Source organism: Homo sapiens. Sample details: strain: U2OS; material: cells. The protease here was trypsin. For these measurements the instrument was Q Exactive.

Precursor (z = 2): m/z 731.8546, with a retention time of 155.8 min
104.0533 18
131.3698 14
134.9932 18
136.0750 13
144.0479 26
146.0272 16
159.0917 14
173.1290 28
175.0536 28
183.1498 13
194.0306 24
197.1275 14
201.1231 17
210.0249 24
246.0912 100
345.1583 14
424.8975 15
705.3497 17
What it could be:
* [Carbamyl]-MAVQDAVDALMQK, low, 40%
Interpreted peaks: 705.35: y6; 175.05: b1; 246.09: b2; 345.16: b3; 104.05: M immonium